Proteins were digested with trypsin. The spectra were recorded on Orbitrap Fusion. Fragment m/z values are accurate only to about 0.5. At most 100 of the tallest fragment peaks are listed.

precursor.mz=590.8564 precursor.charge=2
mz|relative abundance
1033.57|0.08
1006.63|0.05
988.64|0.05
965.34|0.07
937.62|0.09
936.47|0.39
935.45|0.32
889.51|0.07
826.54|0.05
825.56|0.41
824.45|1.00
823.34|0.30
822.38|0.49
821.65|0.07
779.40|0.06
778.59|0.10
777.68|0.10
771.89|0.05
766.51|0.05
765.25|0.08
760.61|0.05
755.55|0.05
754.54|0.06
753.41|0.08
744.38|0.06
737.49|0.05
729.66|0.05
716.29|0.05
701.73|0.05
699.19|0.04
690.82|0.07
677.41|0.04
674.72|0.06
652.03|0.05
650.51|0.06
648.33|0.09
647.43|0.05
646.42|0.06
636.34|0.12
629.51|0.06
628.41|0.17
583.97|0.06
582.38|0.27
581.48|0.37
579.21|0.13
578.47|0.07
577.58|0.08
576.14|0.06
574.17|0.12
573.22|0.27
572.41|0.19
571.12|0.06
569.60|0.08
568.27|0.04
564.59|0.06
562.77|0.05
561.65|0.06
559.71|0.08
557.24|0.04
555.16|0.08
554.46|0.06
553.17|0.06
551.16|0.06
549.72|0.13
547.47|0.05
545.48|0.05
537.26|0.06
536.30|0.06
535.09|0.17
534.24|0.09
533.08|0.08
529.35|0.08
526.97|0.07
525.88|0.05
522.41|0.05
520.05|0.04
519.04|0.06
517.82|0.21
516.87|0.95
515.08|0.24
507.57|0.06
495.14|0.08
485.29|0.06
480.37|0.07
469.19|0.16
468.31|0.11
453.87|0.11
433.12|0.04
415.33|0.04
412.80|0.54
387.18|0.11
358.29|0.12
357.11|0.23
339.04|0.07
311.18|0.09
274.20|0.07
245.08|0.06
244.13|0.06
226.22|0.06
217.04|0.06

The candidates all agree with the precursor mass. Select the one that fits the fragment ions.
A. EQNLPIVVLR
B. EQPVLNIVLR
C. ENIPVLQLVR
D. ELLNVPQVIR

C fits best. Matched b and y ion counts: 5 for A, 5 for B, 14 for C and 7 for D.

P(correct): 99%
Annotation: y2 274.20, y3 387.18, y4 515.08, y5 628.41, y7 824.45, y7(2+) 412.80, y8(2+) 469.19, b2 244.13, b3 357.11, b5 553.17, b9 1006.63, b3-H2O 339.04, b5-H2O 535.09, b6-H2O 648.33, b8-H2O 889.51, p-H2O(2+) 581.48, y5 13C 629.51, y7 13C 825.56